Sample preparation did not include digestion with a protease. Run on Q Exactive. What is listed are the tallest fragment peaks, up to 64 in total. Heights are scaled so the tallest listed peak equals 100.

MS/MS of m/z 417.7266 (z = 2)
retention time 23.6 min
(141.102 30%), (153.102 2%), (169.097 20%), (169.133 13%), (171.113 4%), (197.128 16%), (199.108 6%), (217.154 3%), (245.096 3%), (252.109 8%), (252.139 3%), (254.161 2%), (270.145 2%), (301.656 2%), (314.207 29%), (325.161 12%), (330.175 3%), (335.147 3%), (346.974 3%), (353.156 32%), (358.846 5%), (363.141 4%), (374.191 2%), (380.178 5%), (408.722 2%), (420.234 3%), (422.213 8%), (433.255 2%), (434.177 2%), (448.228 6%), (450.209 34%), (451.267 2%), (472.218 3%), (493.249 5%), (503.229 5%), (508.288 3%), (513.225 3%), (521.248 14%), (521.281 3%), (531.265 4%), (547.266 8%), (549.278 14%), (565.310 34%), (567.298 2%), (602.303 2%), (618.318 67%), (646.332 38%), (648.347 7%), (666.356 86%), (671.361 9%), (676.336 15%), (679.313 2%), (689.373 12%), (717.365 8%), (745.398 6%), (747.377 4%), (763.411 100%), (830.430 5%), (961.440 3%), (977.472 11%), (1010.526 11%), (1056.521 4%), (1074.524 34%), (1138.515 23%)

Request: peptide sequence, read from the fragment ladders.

For the precursor at m/z 417.7266 in charge state 2+, the neutral mass is 833.439 Da.

Start at 19.018 (water plus a proton) and follow the y series from the C-terminus:
y2 217.154: +198.136 = maybe V + V
y3 314.207: +97.053 = P
y4 451.267: +137.060 = H
y5 508.288: +57.021 = G
y6 565.310: +57.022 = G
y7 666.356: +101.046 = T
y8 763.411: +97.055 = P
Going from the last y ion to the whole peptide (MH+): 71.03 = A

The b series is read from the N-terminus and starts from a proton (1.007):
b2 169.097: +168.090 = perhaps A + P (order unknown)
b3 270.145: +101.048 = T
b 521.248: +251.103 = perhaps H + N (order unknown)
b 717.365: +196.117 = perhaps P + V (order unknown)
Remaining mass between the last b ion and MH+ - H2O: 99.07 = V

Given the precursor mass, the b ion at 717.365 and the y ion at 217.154 break bonds that are 99.07 apart: V

Record: peptide APTGGHPVV, matched; mass 833.440 Da, calculated.

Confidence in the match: very strong, 99%
Peak assignments:
m/z 141.102: a2
m/z 169.097: b2
m/z 169.133: int. PV-CO
m/z 171.113: int. PT-CO
m/z 197.128: int. PV
m/z 199.108: int. PT
m/z 217.154: y2
m/z 252.109: int. GGH
m/z 270.145: b3
m/z 314.207: y3
m/z 353.156: int. TGGH
m/z 408.722: precursor-H2O++
m/z 433.255: y4-H2O
m/z 450.209: int. PTGGH
m/z 451.267: y4
m/z 493.249: a6
m/z 503.229: b6-H2O
m/z 508.288: y5
m/z 521.248: b6
m/z 547.266: int. PTGGHP
m/z 565.310: y6
m/z 648.347: y7-H2O
m/z 666.356: y7
m/z 689.373: a8
m/z 717.365: b8
m/z 745.398: y8-H2O
m/z 763.411: y8